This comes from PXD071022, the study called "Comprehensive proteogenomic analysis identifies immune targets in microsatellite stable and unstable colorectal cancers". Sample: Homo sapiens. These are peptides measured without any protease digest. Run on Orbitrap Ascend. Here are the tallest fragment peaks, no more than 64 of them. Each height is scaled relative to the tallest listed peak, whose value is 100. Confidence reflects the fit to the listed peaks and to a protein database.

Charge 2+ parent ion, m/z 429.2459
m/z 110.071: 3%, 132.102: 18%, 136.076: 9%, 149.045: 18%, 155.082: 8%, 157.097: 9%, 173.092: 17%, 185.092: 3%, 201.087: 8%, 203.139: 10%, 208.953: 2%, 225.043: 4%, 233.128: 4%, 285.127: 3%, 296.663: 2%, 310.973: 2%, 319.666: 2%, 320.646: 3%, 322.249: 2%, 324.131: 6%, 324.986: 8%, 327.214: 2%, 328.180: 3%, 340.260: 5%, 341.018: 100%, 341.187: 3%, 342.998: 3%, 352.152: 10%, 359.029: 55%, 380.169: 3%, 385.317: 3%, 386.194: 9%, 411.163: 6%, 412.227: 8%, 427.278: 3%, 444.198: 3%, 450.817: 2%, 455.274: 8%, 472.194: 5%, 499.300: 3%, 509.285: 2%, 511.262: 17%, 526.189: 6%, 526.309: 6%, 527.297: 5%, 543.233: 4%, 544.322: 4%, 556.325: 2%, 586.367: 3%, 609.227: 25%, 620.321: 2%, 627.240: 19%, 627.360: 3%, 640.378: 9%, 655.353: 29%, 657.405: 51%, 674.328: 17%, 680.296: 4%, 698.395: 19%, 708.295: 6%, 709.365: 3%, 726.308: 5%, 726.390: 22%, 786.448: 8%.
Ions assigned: 657.41 -> y6; 655.35 -> b6; 726.39 -> b7; 698.40 -> a7; 132.10 -> y1; 173.09 -> a2; 203.14 -> y2; 640.38 -> y6-NH3; 786.45 -> y7; 455.27 -> internal ARVQ; 201.09 -> b2; 527.30 -> b5; 627.36 -> a6; 328.18 -> b6 2+; 499.30 -> a5; 586.37 -> y5; 709.37 -> b7-NH3; 319.67 -> b6-NH3 2+; 509.29 -> b5-H2O; 327.21 -> internal ARV
Interpretation: AEARVQAL
P(correct): 99%
Modifications: none
Formula: C36H64N12O12
Calculated monoisotopic mass: 856.4767 Da
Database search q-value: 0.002
Protein's organism: Homo sapiens
Residues whose order the peaks leave open: R4-V5